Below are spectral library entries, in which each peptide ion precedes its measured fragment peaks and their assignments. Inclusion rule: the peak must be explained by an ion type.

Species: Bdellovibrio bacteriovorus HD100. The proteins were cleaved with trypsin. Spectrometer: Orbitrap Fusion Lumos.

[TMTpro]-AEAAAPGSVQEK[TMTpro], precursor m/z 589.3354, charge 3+
• 224.103 — 212 PGS-H2O internal
• 242.113 — 149 PGS internal
• 305.214 — 94 tag ion
• 341.181 — 56 PGSV internal
• 345.708 — 103 y3-H2O++
• 376.251 — 69 b1
• 451.319 — 426 y1
• 505.293 — 130 b2
• 524.801 — 155 y7++
• 562.353 — 56 y2-H2O
• 576.331 — 331 b3
• 580.362 — 416 y2
• 619.371 — 50 a4
• 647.368 — 720 b4
• 690.404 — 116 y3-H2O
• 691.394 — 186 y3-NH3
• 708.420 — 343 y3
• 718.405 — 999 b5
• 807.489 — 76 y4
• 941.500 — 80 b8-H2O
• 959.510 — 61 b8
• 1048.591 — 54 y7
Probability correct: 99%

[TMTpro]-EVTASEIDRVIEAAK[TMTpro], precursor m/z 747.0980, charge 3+
• 305.215 — 209 tag ion
• 434.256 — 485 b1
• 451.320 — 488 y1
• 522.354 — 230 y2
• 545.848 — 999 y7++
• 593.392 — 342 y3
• 653.346 — 282 b9++
• 659.903 — 480 y9++
• 722.435 — 411 y4
• 792.436 — 243 b5
• 823.950 — 521 b12++
• 835.519 — 269 y5
• 853.981 — 280 y13++
• 903.510 — 377 y14++
• 921.485 — 322 b6
• 934.577 — 196 y6
• 1149.599 — 332 b8
Probability correct: 99%